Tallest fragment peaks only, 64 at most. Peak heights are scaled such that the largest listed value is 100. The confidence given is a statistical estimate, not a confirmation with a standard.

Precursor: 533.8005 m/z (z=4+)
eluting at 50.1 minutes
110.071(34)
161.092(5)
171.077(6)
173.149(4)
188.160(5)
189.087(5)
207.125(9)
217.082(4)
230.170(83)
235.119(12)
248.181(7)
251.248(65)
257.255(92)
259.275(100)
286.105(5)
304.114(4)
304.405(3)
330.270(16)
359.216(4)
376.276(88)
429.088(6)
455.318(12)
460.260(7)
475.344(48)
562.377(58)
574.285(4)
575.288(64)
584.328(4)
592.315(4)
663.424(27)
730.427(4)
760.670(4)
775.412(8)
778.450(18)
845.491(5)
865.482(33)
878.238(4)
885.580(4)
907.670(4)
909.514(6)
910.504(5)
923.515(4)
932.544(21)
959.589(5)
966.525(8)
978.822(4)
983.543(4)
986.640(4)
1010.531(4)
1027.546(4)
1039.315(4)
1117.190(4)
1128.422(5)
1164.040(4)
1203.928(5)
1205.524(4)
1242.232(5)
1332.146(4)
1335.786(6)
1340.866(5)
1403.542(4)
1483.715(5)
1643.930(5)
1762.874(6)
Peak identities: [(376.276, "y1"), (475.344, "y2"), (562.377, "y3"), (663.424, "y4"), (778.450, "y5"), (865.482, "y6"), (966.525, "y7"), (359.216, "b1"), (460.260, "b2"), (575.288, "b3"), (932.544, "b4"), (592.315, "y9-NH3++"), (161.092, "internal TS-CO"), (171.077, "internal TS-H2O"), (189.087, "internal TS"), (207.125, "internal PH-CO"), (217.082, "internal TD"), (235.119, "internal PH"), (286.105, "internal TSD-H2O"), (304.114, "internal TSD"), (455.318, "internal K[+229.1629]P"), (110.071, "immonium H"), (230.170, "intact tag")]
Call: [+229.1629]-ETDK[+229.1629]PHTSDTSVK[+229.1629], probability 99%
PTMs: a TMT 6/10/11-plex tag on the N-terminus, a TMT 6/10/11-plex tag on K4 and a TMT 6/10/11-plex tag on K13
Chemical formula: C83[13C]12H157N20[15N]3O31
Theoretical neutral mass: 2131.1729 Da
Explained intensity: 56%
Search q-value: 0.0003
Protein match: Dystonin (MGAL_10B065686, A0A8B6GZS7)
Organism: Mytilus galloprovincialis
Order not shown by the fragments: P5-H6

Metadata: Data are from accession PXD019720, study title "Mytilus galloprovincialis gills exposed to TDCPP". The sample derives from Mytilus galloprovincialis. The proteins had been digested by trypsin. Instrument used: LTQ Orbitrap Elite.